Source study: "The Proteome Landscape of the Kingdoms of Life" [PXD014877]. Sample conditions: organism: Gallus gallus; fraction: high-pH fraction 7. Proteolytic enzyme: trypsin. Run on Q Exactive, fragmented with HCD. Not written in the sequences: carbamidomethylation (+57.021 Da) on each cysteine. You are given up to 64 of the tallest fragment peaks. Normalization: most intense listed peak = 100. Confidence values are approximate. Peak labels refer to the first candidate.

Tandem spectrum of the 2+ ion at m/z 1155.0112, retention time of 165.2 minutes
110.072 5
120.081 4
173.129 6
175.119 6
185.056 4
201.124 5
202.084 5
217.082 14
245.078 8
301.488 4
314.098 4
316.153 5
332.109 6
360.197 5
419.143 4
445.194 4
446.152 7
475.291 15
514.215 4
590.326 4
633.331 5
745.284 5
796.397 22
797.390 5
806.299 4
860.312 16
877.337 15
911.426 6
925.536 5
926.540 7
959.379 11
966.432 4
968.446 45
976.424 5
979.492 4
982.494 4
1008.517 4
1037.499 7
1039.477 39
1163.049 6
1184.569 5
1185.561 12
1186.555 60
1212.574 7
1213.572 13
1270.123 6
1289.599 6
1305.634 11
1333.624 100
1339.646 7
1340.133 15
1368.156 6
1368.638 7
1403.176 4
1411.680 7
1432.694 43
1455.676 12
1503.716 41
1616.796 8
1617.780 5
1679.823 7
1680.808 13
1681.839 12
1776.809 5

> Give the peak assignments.
Imm-F = 120.081, y1 = 175.119, b2-NH3 = 185.056, b2 = 202.084, internal ES = 217.082, internal DE = 245.078, internal SDE-H2O = 314.098, internal SDE = 332.109, y3 = 360.197, internal SDES = 419.143, b4 = 446.152, y6 = 633.331, y7 = 796.397, b7 = 806.299, b8-NH3 = 860.312, b8 = 877.337, y8 = 911.426, b9-NH3 = 959.379, y9 = 968.446, y10 = 1039.477, y11 = 1186.555, y12 = 1333.624, y13 = 1432.694, y14 = 1503.716, y15 = 1616.796, y16 = 1776.809

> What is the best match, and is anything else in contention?
- NSDESCLAVFFAGDYTTANAR - confident

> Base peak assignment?
m/z 1333.624 is due to y12, that is, the last 12 residues (FFAGDYTTANAR), charge 1+.

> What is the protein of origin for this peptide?
Protein XRP2 (RP2, Q5ZHN4, Gallus gallus), residues 238 to 258.

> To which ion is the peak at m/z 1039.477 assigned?
That peak, m/z 1039.477, is y10: the last 10 residues (AGDYTTANAR), charge 1+.